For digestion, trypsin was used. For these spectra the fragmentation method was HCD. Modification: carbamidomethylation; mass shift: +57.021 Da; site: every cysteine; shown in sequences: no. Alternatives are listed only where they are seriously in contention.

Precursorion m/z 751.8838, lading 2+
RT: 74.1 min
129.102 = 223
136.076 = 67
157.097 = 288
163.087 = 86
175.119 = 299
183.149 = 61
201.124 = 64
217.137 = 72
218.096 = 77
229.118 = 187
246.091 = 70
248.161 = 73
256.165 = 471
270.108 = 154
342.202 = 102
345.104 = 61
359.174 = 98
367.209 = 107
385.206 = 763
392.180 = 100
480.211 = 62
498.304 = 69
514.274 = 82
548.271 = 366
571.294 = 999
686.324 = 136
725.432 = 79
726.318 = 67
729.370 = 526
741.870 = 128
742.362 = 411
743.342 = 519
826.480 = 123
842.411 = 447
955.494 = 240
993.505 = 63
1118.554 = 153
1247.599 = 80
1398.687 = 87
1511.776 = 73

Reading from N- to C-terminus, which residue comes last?
R, arginine.

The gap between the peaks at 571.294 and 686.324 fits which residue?
The residue mass of aspartate (D) is 115.027, which matches the gap of 115.030.

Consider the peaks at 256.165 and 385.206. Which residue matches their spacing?
A residue mass of 129.043, that of glutamate (E), matches the observed gap of 129.041.

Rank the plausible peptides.
[Carbamyl]-IVEYLVGDGPQNR [very high, 99%]

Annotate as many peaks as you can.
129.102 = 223 [a1]
136.076 = 67 [Imm-Y]
157.097 = 288 [b1]
163.087 = 86 [?]
175.119 = 299 [y1]
183.149 = 61 [?]
201.124 = 64 [internal VE-CO]
217.137 = 72 [?]
218.096 = 77 [?]
229.118 = 187 [internal VE]
246.091 = 70 [?]
248.161 = 73 [?]
256.165 = 471 [b2]
270.108 = 154 [internal DGP]
342.202 = 102 [?]
345.104 = 61 [?]
359.174 = 98 [?]
367.209 = 107 [?]
385.206 = 763 [b3]
392.180 = 100 [internal VEY]
480.211 = 62 [?]
498.304 = 69 [?]
514.274 = 82 [y4]
548.271 = 366 [b4]
571.294 = 999 [y5]
686.324 = 136 [y6]
725.432 = 79 [?]
726.318 = 67 [y7-NH3]
729.370 = 526 [?]
741.870 = 128 [?]
742.362 = 411 [?]
743.342 = 519 [y7]
826.480 = 123 [?]
842.411 = 447 [y8]
955.494 = 240 [y9]
993.505 = 63 [?]
1118.554 = 153 [y10]
1247.599 = 80 [y11]
1398.687 = 87 [?]
1511.776 = 73 [?]